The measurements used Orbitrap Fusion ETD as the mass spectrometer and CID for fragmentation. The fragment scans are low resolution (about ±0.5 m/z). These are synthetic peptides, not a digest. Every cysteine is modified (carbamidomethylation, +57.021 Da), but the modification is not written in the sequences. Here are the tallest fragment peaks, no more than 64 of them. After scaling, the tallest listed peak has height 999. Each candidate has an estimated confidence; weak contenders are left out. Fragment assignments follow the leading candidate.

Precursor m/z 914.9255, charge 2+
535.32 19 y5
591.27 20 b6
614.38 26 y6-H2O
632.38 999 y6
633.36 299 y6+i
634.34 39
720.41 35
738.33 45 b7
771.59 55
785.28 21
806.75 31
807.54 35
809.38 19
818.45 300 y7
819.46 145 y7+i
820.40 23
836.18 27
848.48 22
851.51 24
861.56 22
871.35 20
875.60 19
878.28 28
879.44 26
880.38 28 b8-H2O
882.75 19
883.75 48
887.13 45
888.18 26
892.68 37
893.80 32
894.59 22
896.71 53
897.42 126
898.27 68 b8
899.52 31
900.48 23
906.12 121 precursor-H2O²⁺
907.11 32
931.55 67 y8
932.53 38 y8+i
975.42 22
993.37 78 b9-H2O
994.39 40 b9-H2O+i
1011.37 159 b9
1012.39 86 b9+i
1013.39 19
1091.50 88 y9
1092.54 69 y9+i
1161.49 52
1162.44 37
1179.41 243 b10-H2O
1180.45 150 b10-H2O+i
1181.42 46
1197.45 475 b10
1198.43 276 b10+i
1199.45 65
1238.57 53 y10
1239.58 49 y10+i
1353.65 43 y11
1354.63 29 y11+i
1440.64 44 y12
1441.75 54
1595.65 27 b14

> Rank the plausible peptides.
DTATSDFCLWPSTLSK
Confidence in the match: very strong, 99%

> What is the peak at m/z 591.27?
The signal at m/z 591.27 corresponds to b6, namely the first 6 residues (DTATSD), charge 1+.

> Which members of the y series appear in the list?
y5, y6, y7, y8, y9, y10, y11 and y12.